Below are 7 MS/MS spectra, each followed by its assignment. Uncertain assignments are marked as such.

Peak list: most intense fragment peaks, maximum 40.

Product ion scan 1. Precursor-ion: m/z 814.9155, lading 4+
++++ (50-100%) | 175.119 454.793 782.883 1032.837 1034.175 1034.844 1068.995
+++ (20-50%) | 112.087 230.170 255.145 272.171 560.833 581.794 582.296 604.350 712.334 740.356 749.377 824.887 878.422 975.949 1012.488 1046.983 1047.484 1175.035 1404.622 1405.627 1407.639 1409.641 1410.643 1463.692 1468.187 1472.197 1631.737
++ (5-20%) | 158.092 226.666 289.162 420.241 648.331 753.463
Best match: [TMTpro]-K[TMTpro]GNPDSVSNTPEMEQRETTSSTPR [0.90]
Intensity explained: 46%
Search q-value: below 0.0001
Source protein: Nuclear valosin-containing protein-like (NVL, O15381)
Identified fragments: 112.087 imm. R-NH3 | 158.092 y1-NH3 | 175.119 y1 | 255.145 y2-NH3 | 272.171 y2 | 454.793 b3^2 | 560.833 b5^2 | 581.794 y10^2 | 582.296 y10^2 isotope | 604.350 b6^2 | 648.331 y6 | 749.377 y7 | 824.887 y14^2 | 878.422 y8 | 975.949 y17^2 | 1068.995 y19^2 | 1175.035 y21^2 | 1405.627 y12-NH3 | 1631.737 y14-NH3

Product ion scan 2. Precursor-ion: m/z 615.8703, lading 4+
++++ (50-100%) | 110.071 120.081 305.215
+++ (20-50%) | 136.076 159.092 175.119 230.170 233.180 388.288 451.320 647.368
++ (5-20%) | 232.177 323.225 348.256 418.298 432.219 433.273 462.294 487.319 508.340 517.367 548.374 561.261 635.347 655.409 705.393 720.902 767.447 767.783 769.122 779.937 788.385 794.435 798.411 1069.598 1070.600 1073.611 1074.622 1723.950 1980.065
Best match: [TMTpro]-K[TMTpro]ADVEEEFLALRK[TMTpro] [0.90]
Intensity explained: 29%
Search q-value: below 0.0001
Source protein: Proliferation marker protein Ki-67 (MKI67, P46013)
Identified fragments: 120.081 imm. F | 305.215 tag ion | 451.320 y1 | 462.294 b3^2 | 705.393 b7^2 | 1723.950 y12

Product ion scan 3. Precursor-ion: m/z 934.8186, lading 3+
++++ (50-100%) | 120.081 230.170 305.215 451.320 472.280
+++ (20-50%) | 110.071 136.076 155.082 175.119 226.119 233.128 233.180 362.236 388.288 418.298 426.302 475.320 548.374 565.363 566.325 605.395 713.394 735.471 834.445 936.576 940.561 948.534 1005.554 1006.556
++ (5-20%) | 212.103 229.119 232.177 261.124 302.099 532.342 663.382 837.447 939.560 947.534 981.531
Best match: [TMTpro]-GIGMGNIGPAGMGM[Oxidation]EGIGFGINK[TMTpro] [0.45]; or [TMTpro]-GIGMGNIGPAGM[Oxidation]GMEGIGFGINK[TMTpro] [0.45]
The doubt is over which residue is modified.
Source protein: Heterogeneous nuclear ribonucleoprotein M (HNRNPM, P52272)
Identified fragments (best match): 120.081 imm. F | 226.119 internal GPA | 305.215 tag ion | 362.236 b1 | 451.320 y1 | 475.320 b2 | 532.342 b3 | 565.363 y2 | 663.382 b4 | 735.471 y4 | 834.445 b6 | 939.560 y6 | 947.534 b7 | 948.534 b7 isotope

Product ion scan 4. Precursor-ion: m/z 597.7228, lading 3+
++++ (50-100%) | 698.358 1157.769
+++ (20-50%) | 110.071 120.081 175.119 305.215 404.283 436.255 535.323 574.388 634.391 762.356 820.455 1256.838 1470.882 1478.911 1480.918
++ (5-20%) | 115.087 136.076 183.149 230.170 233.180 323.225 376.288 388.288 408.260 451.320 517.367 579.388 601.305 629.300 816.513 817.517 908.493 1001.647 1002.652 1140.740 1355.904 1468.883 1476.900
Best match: [TMTpro]-MVVPAALK[TMTpro]VVR [0.90]
Intensity explained: 40%
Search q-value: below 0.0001
Identified fragments: 175.119 y1 | 305.215 tag ion | 408.260 a1 | 436.255 b1 | 535.323 b2 | 579.388 y8^2 | 634.391 b3 | 1140.740 y8-NH3 | 1157.769 y8 | 1256.838 y9 | 1355.904 y10

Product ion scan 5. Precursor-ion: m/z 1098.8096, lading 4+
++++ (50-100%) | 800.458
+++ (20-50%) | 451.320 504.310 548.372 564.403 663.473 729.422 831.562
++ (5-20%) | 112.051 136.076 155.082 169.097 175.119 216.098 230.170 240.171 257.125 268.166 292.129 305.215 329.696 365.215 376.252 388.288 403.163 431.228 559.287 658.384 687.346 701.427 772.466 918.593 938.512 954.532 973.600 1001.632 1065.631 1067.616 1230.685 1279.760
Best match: [TMTpro]-AQPGAAPGIYQQSAEASSSQGTAANSQSYTIM[Oxidation]SPAVLK[TMTpro] [0.90]
Intensity explained: 85%
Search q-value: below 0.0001
Source protein: RNA-binding protein 10 (RBM10, P98175)
Identified fragments: 136.076 imm. Y | 155.082 internal PG | 169.097 internal AP | 216.098 internal QS | 257.125 internal QQ | 268.166 internal PGI | 292.129 internal YQ | 305.215 tag ion | 376.252 b1 | 403.163 internal M[Oxidation]SPA | 431.228 internal PGIY | 451.320 y1 | 504.310 b2 | 559.287 internal PGIYQ | 564.403 y2 | 658.384 b4 | 663.473 y3 | 687.346 internal PGIYQQ | 701.427 a5 | 729.422 b5 | 772.466 a6 | 800.458 b6 | 831.562 y5 | 918.593 y6 | 954.532 b8 | 1001.632 y7-CH4SO | 1065.631 y7 | 1067.616 b9 | 1230.685 b10 | 1279.760 y9

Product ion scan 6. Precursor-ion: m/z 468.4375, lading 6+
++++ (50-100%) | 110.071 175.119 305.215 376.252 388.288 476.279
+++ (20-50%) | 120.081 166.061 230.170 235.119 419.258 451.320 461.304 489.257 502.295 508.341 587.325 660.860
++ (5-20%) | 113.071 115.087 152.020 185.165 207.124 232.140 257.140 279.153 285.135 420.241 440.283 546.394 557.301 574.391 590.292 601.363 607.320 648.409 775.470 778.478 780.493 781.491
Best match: [TMTpro]-NGMVLK[TMTpro]PHFHK[TMTpro]DWQR [0.99]
Intensity explained: 45%
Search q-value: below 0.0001
Source protein: Large ribosomal subunit protein eL13 (RPL13, P26373)
Identified fragments: 110.071 imm. H | 120.081 imm. F | 175.119 y1 | 305.215 tag ion | 419.258 b1 | 476.279 b2 | 489.257 y3 | 587.325 y6^2 | 590.292 b3-NH3 | 607.320 b3 | 660.860 y7^2

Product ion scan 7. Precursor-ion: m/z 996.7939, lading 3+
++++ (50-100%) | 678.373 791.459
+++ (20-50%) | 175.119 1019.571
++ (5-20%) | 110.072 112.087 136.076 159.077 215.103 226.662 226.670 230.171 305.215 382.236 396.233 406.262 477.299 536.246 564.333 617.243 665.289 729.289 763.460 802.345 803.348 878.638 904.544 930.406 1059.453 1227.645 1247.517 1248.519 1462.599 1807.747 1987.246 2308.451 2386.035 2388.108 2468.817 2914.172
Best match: [TMTpro]-TASNIIDVSAADSQGMEQHEYM[Oxidation]DR [0.85]; or anything else [0.15]
Intensity explained: 72%
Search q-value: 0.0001
Source protein: Ragulator complex protein LAMTOR1 (LAMTOR1, Q6IAA8)
Identified fragments: 110.072 imm. H | 112.087 imm. R-NH3 | 136.076 imm. Y | 159.077 internal AS | 175.119 y1 | 215.103 internal DV | 305.215 tag ion | 406.262 b1 | 477.299 b2 | 536.246 y4-CH4SO | 564.333 b3 | 665.289 y5-CH4SO | 678.373 b4 | 729.289 y5 | 763.460 a5 | 791.459 b5 | 802.345 y6-CH4SO | 904.544 b6 | 930.406 y7-CH4SO | 1019.571 b7 | 1059.453 y8-CH4SO | 1247.517 y10-CH4SO | 1462.599 y12-CH4SO

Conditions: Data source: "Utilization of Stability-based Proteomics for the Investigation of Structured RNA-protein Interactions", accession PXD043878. Sample organism: Homo sapiens. Sample conditions: strain: LNCaP; material: nuclear lysate. The proteins had been digested by trypsin. MS/MS on Orbitrap Exploris 480, fragmentation by HCD.